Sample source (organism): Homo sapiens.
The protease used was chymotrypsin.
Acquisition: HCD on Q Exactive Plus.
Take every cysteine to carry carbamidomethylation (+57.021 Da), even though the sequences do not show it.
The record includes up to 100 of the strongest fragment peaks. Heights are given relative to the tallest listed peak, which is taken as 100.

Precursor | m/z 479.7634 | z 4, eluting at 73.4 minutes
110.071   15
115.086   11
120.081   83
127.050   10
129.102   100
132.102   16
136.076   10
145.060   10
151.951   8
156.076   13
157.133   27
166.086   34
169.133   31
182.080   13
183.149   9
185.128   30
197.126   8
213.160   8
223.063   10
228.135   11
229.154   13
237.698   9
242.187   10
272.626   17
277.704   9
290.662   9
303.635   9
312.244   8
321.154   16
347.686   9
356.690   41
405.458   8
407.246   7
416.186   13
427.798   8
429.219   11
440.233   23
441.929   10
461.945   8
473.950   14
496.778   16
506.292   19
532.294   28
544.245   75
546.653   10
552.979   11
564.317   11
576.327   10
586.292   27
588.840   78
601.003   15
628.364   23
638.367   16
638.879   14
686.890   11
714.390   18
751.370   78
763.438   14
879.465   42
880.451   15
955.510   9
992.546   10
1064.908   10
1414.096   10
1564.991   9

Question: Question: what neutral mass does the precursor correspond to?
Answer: Applying (m/z − 1.00728) × 4 yields 1915.024 Da.

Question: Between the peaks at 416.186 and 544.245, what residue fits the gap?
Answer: Between the peaks lies a gap of 128.059, matching glutamine (Q), for which the residue mass is 128.059.

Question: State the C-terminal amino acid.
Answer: Phenylalanine (F).

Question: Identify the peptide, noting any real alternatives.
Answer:
#1 DGSRQPVLAIKGARVSDF (0.99)

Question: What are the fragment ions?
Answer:
- 120.081: F immonium
- 145.060: a2
- 157.133: int. LA-CO
- 166.086: y1
- 169.133: int. PV-CO
- 185.128: int. LA
- 197.126: int. PV
- 213.160: int. VL
- 242.187: int. IK
- 272.626: b5++
- 321.154: b6++
- 347.686: y6++
- 416.186: b4
- 429.219: int. GSRQ
- 440.233: y8++
- 496.778: y9++
- 532.294: y10++
- 544.245: b5
- 552.979: y15+++
- 588.840: y11++
- 601.003: y17+++
- 638.367: y12++
- 686.890: y13++
- 751.370: y7
- 879.465: y8
- 992.546: y9

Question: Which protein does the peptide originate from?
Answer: Replication protein A 70 kDa DNA-binding subunit (RPA1, P27694), residues 369 to 386.